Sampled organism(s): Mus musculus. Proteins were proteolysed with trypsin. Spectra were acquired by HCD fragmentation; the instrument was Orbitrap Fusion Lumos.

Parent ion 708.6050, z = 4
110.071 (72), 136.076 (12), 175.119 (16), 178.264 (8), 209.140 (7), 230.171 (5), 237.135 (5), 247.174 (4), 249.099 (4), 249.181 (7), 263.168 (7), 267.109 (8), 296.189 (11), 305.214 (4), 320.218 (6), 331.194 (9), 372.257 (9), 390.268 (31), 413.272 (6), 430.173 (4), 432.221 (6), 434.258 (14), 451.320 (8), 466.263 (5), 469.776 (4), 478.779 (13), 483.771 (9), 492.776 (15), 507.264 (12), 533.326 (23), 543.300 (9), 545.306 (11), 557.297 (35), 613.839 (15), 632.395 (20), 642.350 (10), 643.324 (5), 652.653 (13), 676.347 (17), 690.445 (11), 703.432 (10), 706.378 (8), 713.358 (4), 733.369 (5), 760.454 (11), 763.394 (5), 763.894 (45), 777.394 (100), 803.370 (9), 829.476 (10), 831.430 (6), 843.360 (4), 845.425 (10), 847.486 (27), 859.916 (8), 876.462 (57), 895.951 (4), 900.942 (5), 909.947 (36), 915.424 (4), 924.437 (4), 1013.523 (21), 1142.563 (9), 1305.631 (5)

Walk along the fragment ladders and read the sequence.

Neutral mass 2830.391 Da (precursor m/z 708.6050, 4+).

Starting from water plus a proton (19.018), the y series reads from the C-terminus:
y1 175.119: +156.101 = R
y3 432.221: +257.102 = tentatively A + W, or C(+57.02) + P, or E + Q, order unknown
y4 545.306: +113.085 = L/I
y5 676.347: +131.041 = M
y6 777.394: +101.047 = T
y7 876.462: +99.068 = V
y8 1013.523: +137.061 = H
y9 1142.563: +129.040 = E
y10 1305.631: +163.068 = Y
Remaining mass between the last y ion and MH+: 1525.77 = a gap of unknown composition

b fragments, read from the N-terminus, starting with one proton (1.007):
b1 434.258: +433.251 = E with the terminal +304.21
b2 533.326: +99.068 = V
b3 632.395: +99.069 = V
b4 703.432: +71.037 = A
b5 760.454: +57.022 = G
b6 847.486: +87.032 = S

Across the two ladders, b 847.486 to the complement of y 1305.631: 679.29 = a gap of unknown composition

Result: [+304.2071]-EVVAGS[gap 679.29]YEHVTML[gap 257.102]R, incomplete where a mass is shown. I and L are not distinguished.

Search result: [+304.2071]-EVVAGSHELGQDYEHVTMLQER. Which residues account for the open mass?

679.29: HELGQD, 679.293 by calculation
257.102: QE, 257.101 by calculation
Whole peptide: calculated 2830.388 Da, measured 2830.391.

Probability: 99%
Labelled peaks:
110.071,imm H
136.076,imm Y
175.119,y1
209.140,int. HV-CO
237.135,int. HV
249.099,int. HE-H2O
267.109,int. HE
305.214,cleaved tag
430.173,int. YEH
432.221,y3
434.258,b1
483.771,b7-H2O++
492.776,b7++
507.264,y8++
533.326,b2
545.306,y4
557.297,b8++
613.839,b9++
632.395,b3
642.350,b10++
652.653,b15+++
676.347,y5
703.432,b4
706.378,b11++
760.454,b5
763.894,b12++
777.394,y6
803.370,y13++
829.476,b6-H2O
845.425,b13++
847.486,b6
859.916,y14++
876.462,y7
900.942,b14-H2O++
909.947,b14++
915.424,y15-H2O++
924.437,y15++
1013.523,y8
1142.563,y9
1305.631,y10